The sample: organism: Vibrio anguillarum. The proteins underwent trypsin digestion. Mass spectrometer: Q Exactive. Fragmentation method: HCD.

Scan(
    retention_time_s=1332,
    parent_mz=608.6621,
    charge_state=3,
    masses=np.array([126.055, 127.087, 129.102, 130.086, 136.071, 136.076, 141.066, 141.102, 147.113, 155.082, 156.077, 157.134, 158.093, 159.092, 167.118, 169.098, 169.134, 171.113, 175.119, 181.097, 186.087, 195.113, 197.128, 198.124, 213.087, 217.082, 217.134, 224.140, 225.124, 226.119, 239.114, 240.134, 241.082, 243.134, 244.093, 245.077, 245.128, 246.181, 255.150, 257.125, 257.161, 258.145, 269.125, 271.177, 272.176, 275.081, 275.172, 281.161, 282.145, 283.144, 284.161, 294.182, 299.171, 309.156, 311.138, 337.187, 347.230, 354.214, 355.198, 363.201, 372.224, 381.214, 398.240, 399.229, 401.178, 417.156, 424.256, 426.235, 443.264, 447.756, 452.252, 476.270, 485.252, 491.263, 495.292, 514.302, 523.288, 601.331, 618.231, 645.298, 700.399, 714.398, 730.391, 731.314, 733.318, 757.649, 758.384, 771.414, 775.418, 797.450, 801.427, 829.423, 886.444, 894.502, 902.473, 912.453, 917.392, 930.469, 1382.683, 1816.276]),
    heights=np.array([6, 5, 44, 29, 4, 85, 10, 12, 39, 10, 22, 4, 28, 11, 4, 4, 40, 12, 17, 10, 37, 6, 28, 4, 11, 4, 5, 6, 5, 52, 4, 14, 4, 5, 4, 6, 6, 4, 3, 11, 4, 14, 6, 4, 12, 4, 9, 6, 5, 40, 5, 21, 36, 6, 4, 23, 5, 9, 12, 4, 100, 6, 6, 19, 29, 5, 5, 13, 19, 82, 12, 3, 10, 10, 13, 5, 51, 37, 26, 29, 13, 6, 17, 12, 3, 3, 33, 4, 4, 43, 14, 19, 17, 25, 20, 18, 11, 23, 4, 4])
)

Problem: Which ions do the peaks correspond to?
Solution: 147.113 y1 +K, 275.172 y2 +Q, 372.224 y3 +P, 443.264 y4 +A, 514.302 y5 +A, 601.331 y6 +S, 700.399 y7 +V, 797.450 y8 +P, 399.229 y8^2+, 894.502 y9 +P, 447.756 y9^2+, 245.077 b2 +DE, 401.178 b3 +R, 645.298 b5 +PF, 758.384 b6 +I, 829.423 b7 +A, 930.469 b8 +T, 129.102 y1-18, 130.086 y1-17, 257.161 y2-18, 258.145 y2-17, 354.214 y3-18, 355.198 y3-17, 426.235 y4-17, 912.453 b8-18, 217.082 a2, 730.391 a6, 801.427 a7, 902.473 a8, 240.134 int. AAP, 284.161 int. PVS, 294.182 int. PPV, 381.214 int. PPVS, 452.252 int. PPVSA, 523.288 int. PPVSAA

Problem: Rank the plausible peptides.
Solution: DERPFIATPPVSAAPQK (confidence 0.99)

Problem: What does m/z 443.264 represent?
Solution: m/z 443.264 is assigned as y4, that is, the last 4 residues (APQK), charge 1+.